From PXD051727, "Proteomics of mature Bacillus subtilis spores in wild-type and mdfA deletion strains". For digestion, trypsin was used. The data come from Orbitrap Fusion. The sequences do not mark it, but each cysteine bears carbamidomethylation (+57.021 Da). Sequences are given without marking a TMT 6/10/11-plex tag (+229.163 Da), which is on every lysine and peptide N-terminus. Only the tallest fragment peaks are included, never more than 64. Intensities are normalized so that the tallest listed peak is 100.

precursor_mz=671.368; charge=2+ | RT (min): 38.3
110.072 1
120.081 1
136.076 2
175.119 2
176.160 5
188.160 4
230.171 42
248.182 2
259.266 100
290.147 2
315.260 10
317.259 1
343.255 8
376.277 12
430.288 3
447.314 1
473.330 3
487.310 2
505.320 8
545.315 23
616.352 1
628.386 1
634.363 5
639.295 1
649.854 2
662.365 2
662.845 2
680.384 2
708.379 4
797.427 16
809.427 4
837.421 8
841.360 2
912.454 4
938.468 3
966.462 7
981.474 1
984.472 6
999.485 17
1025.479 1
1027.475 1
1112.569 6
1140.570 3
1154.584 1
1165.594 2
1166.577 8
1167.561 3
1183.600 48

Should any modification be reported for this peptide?
No, none to report.

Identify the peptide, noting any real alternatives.
#1 ISDYEEK (prob. 0.99)

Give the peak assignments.
imm. Y 136.08, tag ion 230.17, a1 315.26, b1 343.26, y1 376.28, b2 430.29, y2-H2O 487.31, y2 505.32, b3 545.32, y3-H2O 616.35, y3 634.36, prec-H2O++ 662.37, a4 680.38, b4 708.38, y4 797.43, a5 809.43, b5 837.42, y5 912.45, a6 938.47, b6 966.46, y6-H2O 981.47, y6 999.49

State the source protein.
Putative sugar phosphate isomerase YwlF (ywlF, P39156), residues 141 to 147.

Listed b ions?
b1, b2, b3, b4, b5 and b6.

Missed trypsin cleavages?
The peptide contains none.